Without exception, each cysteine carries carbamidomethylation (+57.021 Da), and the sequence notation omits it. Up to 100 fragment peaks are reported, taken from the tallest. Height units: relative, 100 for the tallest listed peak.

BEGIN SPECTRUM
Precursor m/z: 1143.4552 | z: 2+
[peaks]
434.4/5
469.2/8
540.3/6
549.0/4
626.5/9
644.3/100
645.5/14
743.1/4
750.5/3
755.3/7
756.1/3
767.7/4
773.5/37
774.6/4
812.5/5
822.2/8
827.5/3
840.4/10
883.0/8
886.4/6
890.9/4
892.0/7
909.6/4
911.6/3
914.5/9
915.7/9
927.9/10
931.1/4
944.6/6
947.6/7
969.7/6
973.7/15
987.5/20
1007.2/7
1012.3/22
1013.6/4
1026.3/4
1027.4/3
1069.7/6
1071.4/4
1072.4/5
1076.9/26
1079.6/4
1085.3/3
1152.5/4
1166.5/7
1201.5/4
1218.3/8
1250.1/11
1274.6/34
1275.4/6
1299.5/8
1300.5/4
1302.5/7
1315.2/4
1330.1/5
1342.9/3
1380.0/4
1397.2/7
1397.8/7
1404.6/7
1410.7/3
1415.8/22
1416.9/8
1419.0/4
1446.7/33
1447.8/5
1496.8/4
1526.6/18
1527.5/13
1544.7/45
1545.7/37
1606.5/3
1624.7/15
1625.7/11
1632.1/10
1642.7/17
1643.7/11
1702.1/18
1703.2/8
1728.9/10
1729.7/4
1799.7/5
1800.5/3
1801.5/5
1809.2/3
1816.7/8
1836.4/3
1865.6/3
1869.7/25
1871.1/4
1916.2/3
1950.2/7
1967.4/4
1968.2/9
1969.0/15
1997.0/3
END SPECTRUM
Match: GTAAADAS(ph)DGDGDDTLEPLDGSR (fairly confident, 95%)
PTMs: phosphorylation on S8; Calculated monoisotopic mass: 2284.8969 Da; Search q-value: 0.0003; Neutral mass: 2284.896 Da; Residues the ladder does not order: G1-D6, S8-D9, G10-D11, G12-D14, P18-L19, D20-R23
Ions assigned:
434.4  y4
469.2  b6-H2O
540.3  b7-H2O
626.5  y6-H2O
644.3  y6
645.5  y6 M+1
755.3  y7-H2O
773.5  y7
774.6  y7 M+1
822.2  b9-H2O
840.4  b9
886.4  y8
914.5  b11-H3PO4
944.6  y19-H3PO4²⁺
987.5  y9
1012.3  b11
1166.5  b13-H2O
1201.5  b14-H3PO4
1274.6  y12
1275.4  y12 M+1
1299.5  b14
1300.5  b14 M+1
1302.5  b15-H3PO4
1415.8  b16-H3PO4
1416.9  b16-H3PO4 M+1
1446.7  y14
1447.8  y14 M+1
1544.7  b17-H3PO4
1545.7  b17-H3PO4 M+1
1624.7  b17-H2O
1625.7  b17-H2O M+1
1642.7  b17
1643.7  b17 M+1
1728.9  y16
1729.7  y16 M+1
1799.7  y17
1816.7  y18-H3PO4
1869.7  b20-H3PO4

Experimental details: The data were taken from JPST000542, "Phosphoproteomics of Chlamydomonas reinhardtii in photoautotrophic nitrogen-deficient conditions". Recorded for this sample: organism: Chlamydomonas reinhardtii; material: cells; genotype: tar1-1 mutant; medium: photoautotrophic, nitrogen-deficient, air with 5% CO2. Proteins were subjected to digestion with trypsin. Data were collected on LTQ Orbitrap. MS2 resolution: low (0.5 m/z tolerance).